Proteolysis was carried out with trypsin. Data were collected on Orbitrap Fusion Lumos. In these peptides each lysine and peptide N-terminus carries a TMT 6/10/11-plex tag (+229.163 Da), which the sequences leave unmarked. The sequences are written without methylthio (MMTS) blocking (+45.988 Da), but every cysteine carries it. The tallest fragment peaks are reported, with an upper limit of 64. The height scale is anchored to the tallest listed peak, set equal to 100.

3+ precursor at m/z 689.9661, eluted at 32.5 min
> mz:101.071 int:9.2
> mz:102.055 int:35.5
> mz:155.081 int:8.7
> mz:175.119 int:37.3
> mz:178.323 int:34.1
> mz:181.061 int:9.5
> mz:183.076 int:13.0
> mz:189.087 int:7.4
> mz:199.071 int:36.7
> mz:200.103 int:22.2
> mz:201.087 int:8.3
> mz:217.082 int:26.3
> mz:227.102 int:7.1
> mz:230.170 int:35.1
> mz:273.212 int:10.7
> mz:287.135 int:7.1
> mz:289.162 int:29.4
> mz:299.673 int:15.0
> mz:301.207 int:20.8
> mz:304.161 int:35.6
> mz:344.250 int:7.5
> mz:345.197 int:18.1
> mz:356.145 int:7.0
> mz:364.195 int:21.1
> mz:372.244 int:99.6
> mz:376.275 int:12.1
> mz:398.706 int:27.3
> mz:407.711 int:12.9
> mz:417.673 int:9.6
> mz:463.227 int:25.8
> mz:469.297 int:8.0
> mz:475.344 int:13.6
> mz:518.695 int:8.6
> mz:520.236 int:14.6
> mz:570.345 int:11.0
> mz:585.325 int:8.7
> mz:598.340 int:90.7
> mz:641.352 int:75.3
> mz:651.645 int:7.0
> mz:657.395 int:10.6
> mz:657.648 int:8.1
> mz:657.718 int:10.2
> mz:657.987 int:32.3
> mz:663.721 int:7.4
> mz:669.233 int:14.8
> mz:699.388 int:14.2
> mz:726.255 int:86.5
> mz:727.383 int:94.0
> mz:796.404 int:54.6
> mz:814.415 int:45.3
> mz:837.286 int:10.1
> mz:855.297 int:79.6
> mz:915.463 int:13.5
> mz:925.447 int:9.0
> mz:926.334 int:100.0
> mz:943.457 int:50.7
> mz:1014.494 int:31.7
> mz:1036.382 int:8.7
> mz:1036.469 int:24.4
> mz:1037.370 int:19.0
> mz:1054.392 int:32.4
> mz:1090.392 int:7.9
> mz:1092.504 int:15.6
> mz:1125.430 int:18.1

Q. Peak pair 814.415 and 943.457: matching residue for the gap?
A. The gap is 129.042, which matches glutamate (E), residue mass 129.043.

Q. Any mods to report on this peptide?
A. Nope.

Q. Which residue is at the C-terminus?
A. Arginine, symbol R.

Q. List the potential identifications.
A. AAPEESEAQAEGCSEER
Posterior probability: 99%

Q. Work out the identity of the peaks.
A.
101.071  Q immonium
102.055  E immonium
175.119  y1
183.076  int(EA-H2O)
189.087  int(ES-CO)
199.071  int(ES-H2O)
200.103  int(AQ)
201.087  int(EA)
217.082  int(ES)
227.102  int(PE)
230.170  whole tag
273.212  a1
287.135  y2-NH3
301.207  b1
304.161  y2
344.250  a2
356.145  int(PEE)
372.244  b2
469.297  b3
518.695  y9-H2O²⁺
520.236  y4
570.345  a4
598.340  b4
669.233  y5
699.388  a5
726.255  y6
727.383  b5
796.404  b6-H2O
814.415  b6
837.286  y7-H2O
855.297  y7
915.463  a7
925.447  b7-H2O
926.334  y8
943.457  b7
1014.494  b8
1036.382  y9-H2O
1037.370  y9-NH3
1054.392  y9
1125.430  y10

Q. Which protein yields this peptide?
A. H/ACA ribonucleoprotein complex subunit 2 (Nhp2, Q9CRB2), residues 6 to 22.

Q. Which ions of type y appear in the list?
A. y1, y2, y4, y5, y6, y7, y8, y9 and y10.

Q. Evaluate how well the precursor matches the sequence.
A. Error +2.0 ppm vs. calculated m/z 689.9647.